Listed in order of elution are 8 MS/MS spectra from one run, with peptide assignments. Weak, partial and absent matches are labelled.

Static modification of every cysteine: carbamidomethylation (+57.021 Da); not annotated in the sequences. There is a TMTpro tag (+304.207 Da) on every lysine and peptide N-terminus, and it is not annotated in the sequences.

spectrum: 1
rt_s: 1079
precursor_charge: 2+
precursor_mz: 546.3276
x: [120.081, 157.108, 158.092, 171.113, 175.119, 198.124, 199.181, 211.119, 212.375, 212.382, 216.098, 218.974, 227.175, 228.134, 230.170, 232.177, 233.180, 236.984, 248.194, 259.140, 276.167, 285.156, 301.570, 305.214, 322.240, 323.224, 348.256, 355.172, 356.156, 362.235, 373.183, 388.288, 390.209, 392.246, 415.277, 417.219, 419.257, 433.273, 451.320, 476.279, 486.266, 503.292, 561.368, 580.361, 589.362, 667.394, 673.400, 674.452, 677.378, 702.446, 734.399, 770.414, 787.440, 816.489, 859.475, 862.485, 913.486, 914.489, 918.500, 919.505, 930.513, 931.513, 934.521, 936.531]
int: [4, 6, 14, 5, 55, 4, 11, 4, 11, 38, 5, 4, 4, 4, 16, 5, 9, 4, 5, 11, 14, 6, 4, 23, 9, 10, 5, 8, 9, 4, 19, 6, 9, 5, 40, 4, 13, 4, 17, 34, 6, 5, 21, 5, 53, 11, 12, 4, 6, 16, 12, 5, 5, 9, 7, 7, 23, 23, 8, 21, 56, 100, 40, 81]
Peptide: NGLINTR (highly likely)
Mods: only the fixed ones
Matched intensity: 33%
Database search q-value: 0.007
Protein match: Synapse differentiation-inducing gene protein 1 (Syndig1, Q58DZ9)
Protein positions: 23-29
Taxon: Rattus norvegicus
Annotation: y(1)-H2O = 157.108, y(1)-NH3 = 158.092, y(1) = 175.119, y(2)-NH3 = 259.140, y(2) = 276.167, tag ion = 305.214, y(3)-NH3 = 373.183, y(3) = 390.209, b(1) = 419.257, b(2) = 476.279, y(4)-NH3 = 486.266, y(4) = 503.292, a(3) = 561.368, b(3) = 589.362, y(6) = 673.400, a(4) = 674.452, b(4) = 702.446, b(5) = 816.489

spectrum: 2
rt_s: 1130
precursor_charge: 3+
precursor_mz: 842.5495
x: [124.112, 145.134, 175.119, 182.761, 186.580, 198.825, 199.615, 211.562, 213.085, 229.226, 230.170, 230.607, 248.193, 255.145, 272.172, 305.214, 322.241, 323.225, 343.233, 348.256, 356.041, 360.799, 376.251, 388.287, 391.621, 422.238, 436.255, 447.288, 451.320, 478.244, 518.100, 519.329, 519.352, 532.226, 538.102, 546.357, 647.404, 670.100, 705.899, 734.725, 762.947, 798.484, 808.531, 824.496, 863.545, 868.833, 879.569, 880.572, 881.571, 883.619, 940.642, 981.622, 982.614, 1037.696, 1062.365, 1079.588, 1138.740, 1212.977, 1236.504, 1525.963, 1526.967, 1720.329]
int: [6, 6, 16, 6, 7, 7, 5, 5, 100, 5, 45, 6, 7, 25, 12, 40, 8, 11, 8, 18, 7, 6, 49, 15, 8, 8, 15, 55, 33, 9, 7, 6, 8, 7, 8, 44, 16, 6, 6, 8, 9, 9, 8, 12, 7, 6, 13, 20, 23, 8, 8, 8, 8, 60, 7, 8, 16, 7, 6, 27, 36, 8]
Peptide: AVAPAKAVATPGKK (highly likely)
Mods: only the fixed ones
Matched intensity: 29%
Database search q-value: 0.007
Protein match: Nucleolin (NRP, Q9QZX1)
Protein positions: 97-110
Taxon: Rattus norvegicus
Annotation: tag ion = 305.214, a(1) = 348.256, b(1) = 376.251, y(1) = 451.320, y(4)++ = 519.352, b(3) = 546.357, y(2) = 883.619, y(3) = 940.642, y(4) = 1037.696, y(5) = 1138.740

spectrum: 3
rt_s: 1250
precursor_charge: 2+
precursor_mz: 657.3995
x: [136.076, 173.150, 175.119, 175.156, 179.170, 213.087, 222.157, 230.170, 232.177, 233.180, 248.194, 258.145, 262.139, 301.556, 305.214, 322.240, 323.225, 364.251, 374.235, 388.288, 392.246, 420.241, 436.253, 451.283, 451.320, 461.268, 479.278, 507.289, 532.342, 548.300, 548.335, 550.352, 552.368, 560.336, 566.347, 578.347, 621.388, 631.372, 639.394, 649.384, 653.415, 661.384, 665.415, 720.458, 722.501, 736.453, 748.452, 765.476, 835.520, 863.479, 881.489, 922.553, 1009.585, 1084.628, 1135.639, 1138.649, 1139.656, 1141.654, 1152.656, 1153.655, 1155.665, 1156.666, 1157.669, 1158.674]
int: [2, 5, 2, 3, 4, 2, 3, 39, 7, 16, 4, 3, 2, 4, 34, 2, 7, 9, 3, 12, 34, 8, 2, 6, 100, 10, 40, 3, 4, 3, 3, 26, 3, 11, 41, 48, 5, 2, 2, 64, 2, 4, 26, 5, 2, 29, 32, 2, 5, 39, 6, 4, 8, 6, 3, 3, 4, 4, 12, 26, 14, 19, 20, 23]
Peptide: SSVAVDK (highly likely)
Mods: only the fixed ones
Matched intensity: 66%
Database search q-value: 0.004
Protein match: Guanine nucleotide exchange factor DBS (Mcf2l, Q63406)
Protein positions: 401-407
Taxon: Rattus norvegicus
Annotation: int SVA = 258.145, tag ion = 305.214, a(1) = 364.251, b(1) = 392.246, a(2) = 451.283, y(1) = 451.320, b(2)-H2O = 461.268, b(2) = 479.278, y(2)-H2O = 548.335, a(3) = 550.352, b(3)-H2O = 560.336, y(2) = 566.347, b(3) = 578.347, a(4) = 621.388, b(4)-H2O = 631.372, b(4) = 649.384, y(3) = 665.415, a(5) = 720.458, y(4) = 736.453, b(5) = 748.452, y(5) = 835.520, b(6) = 863.479, y(6) = 922.553

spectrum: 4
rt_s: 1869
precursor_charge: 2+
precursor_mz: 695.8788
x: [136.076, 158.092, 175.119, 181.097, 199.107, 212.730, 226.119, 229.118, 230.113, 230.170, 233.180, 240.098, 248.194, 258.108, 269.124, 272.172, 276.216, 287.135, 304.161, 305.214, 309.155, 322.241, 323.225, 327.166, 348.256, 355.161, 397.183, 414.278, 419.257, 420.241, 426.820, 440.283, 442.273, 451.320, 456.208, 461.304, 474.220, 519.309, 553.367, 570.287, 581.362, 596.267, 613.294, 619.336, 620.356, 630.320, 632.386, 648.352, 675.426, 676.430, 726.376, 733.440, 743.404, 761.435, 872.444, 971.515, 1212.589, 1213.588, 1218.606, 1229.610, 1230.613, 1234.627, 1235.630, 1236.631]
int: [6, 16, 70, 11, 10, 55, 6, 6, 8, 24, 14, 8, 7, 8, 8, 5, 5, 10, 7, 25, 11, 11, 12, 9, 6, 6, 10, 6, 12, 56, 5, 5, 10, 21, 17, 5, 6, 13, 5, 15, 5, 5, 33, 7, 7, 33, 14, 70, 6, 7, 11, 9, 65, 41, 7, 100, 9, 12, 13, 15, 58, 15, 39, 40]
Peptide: DVELPTQER (highly likely)
Mods: only the fixed ones
Matched intensity: 56%
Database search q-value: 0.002
Protein match: Adenosine receptor A2a (Adora2a, P30543)
Protein positions: 372-380
Taxon: Rattus norvegicus
Annotation: y(1)-NH3 = 158.092, y(1) = 175.119, int PT-H2O = 181.097, int PT = 199.107, int VE = 229.118, int TQ = 230.113, int QE-H2O = 240.098, int QE = 258.108, y(2)-NH3 = 287.135, y(2) = 304.161, tag ion = 305.214, int PTQ-H2O = 309.155, int PTQ = 327.166, b(1) = 420.241, int PTQE = 456.208, b(2) = 519.309, y(5)-NH3 = 613.294, a(3) = 620.356, y(5) = 630.320, b(3) = 648.352, y(6)-NH3 = 726.376, a(4) = 733.440, y(6) = 743.404, b(4) = 761.435, y(7) = 872.444, y(8) = 971.515

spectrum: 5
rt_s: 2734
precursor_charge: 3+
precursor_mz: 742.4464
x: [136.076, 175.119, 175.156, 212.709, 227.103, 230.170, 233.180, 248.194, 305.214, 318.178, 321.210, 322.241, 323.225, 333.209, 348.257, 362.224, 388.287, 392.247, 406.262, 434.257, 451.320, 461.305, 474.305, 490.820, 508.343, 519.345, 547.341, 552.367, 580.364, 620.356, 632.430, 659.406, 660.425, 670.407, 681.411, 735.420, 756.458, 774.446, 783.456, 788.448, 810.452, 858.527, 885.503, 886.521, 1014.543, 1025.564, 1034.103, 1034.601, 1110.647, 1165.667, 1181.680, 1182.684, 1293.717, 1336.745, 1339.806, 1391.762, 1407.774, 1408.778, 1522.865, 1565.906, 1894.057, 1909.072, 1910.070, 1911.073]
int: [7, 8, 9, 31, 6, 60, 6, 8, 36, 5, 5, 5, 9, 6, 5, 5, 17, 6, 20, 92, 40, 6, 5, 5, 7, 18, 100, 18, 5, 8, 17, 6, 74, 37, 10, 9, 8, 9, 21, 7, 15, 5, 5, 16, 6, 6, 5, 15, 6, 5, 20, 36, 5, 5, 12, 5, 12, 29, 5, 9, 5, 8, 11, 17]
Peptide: ELLPEPKEETK (almost certain)
Mods: only the fixed ones
Matched intensity: 58%
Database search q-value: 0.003
Protein match: MICOS complex subunit (Apool, A6IV95)
Protein positions: 190-200
Taxon: Rattus norvegicus
Annotation: int PE = 227.103, tag ion = 305.214, a(1) = 406.262, b(1) = 434.257, y(1) = 451.320, a(2) = 519.345, b(2) = 547.341, y(2) = 552.367, a(3) = 632.430, int EPK = 659.406, b(3) = 660.425, y(6)++ = 670.407, y(3) = 681.411, int PEPK = 756.458, y(8)-H2O++ = 774.446, y(8)++ = 783.456, int EPKE = 788.448, y(4) = 810.452, a(5) = 858.527, int PEPKE = 885.503, b(5) = 886.521, int PEPKEE = 1014.543, y(6) = 1339.806, y(8) = 1565.906

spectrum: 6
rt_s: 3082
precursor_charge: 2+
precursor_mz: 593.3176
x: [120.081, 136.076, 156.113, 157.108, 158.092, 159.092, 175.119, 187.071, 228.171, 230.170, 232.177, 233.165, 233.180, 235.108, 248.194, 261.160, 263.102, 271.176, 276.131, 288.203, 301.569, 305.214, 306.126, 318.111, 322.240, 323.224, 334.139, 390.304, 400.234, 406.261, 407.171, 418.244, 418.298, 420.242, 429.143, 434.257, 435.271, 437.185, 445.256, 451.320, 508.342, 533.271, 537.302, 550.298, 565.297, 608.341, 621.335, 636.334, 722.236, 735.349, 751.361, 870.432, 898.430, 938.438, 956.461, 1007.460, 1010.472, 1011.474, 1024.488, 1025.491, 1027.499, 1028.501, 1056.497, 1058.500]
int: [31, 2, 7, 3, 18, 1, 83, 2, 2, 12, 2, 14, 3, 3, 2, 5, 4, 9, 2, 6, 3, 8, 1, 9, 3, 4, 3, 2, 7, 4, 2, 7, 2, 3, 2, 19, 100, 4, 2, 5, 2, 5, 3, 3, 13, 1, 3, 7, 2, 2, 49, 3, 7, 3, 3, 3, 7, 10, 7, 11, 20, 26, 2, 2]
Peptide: EMADFLR (highly likely)
Mods: only the fixed ones
Matched intensity: 72%
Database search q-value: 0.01
Protein match: bMERB domain-containing protein 1 (Bmerb1, Q5FVJ5)
Protein positions: 146-152
Taxon: Rattus norvegicus
Annotation: immonium F = 120.081, y(1)-H2O = 157.108, y(1)-NH3 = 158.092, y(1) = 175.119, int AD = 187.071, int FL-CO = 233.165, int DF-CO = 235.108, int FL = 261.160, int DF = 263.102, y(2)-NH3 = 271.176, y(2) = 288.203, tag ion = 305.214, int MAD = 318.111, int ADF = 334.139, a(1) = 406.261, y(3)-NH3 = 418.244, b(1) = 434.257, y(3) = 435.271, y(4)-NH3 = 533.271, a(2) = 537.302, y(4) = 550.298, b(2) = 565.297, a(3) = 608.341, y(5) = 621.335, b(3) = 636.334, y(6)-NH3 = 735.349, b(4) = 751.361, a(5) = 870.432, b(5) = 898.430

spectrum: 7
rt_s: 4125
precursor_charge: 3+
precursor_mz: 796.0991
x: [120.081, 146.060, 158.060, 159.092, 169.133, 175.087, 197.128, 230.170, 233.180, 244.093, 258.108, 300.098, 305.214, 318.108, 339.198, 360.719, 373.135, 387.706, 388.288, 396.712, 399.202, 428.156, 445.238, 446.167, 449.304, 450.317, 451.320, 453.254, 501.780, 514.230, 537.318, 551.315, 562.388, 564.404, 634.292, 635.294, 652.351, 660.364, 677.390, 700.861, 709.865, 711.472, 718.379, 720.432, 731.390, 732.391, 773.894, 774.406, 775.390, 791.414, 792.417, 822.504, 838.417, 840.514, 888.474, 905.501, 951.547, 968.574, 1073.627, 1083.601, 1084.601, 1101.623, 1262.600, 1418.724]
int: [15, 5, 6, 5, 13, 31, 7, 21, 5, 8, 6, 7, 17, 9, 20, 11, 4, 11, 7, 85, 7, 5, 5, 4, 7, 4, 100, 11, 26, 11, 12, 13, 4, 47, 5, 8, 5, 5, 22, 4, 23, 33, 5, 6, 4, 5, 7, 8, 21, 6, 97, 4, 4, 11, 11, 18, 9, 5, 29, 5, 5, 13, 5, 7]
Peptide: no peptide assigned

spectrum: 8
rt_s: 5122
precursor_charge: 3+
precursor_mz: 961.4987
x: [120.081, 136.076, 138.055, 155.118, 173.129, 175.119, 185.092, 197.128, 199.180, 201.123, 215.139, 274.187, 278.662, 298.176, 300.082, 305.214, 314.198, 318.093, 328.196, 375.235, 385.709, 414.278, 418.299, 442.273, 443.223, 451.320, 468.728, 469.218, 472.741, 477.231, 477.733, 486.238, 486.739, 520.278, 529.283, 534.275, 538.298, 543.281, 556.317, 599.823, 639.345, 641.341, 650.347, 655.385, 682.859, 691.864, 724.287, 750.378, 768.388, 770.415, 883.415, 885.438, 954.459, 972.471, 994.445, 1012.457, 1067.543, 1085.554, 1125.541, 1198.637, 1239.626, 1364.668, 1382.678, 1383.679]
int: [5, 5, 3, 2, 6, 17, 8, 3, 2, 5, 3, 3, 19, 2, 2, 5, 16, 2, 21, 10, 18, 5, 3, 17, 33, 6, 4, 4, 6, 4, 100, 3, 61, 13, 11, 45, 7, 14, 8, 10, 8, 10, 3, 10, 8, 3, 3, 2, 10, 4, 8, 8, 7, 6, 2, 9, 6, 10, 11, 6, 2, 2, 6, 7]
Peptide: HNVDDSLLTTVGSLLEDETYTVR picked at isotope +1 (highly likely)
Mods: only the fixed ones
Matched intensity: 84%
Annotation: immonium Y = 136.076, int SL-CO = 173.129, y(1) = 175.119, int LT-H2O = 197.128, int SL = 201.123, int LT = 215.139, y(2) = 274.187, b(2)++ = 278.662, int DDS-H2O = 300.082, tag ion = 305.214, int DDS = 318.093, b(3)++ = 328.196, y(3) = 375.235, b(4)++ = 385.709, a(1) = 414.278, b(1) = 442.273, b(5)++ = 443.223, b(6)-H2O++ = 477.733, b(6)++ = 486.739, b(7)-H2O++ = 534.275, y(4) = 538.298, b(7)++ = 543.281, b(2) = 556.317, b(8)++ = 599.823, y(5) = 639.345, b(9)-H2O++ = 641.341, b(9)++ = 650.347, b(3) = 655.385, b(10)-H2O++ = 691.864, y(6)-H2O = 750.378, y(6) = 768.388, b(4) = 770.415, y(7) = 883.415, b(5) = 885.438, b(6)-H2O = 954.459, b(6) = 972.471, y(8)-H2O = 994.445, y(8) = 1012.457, b(7)-H2O = 1067.543, b(7) = 1085.554, y(9) = 1125.541, b(8) = 1198.637, y(12)-H2O = 1364.668, y(12) = 1382.678, y(12) iso1 = 1383.679

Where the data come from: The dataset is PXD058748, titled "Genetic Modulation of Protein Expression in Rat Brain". Sample organism: Rattus norvegicus. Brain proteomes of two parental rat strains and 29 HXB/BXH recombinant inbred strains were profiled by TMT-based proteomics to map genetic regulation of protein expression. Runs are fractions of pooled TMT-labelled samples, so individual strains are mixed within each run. Conditions of this sample: material: whole brain. Cleavage enzyme: trypsin. The peptide ions were fragmented by HCD; the mass spectrometer was Orbitrap Fusion.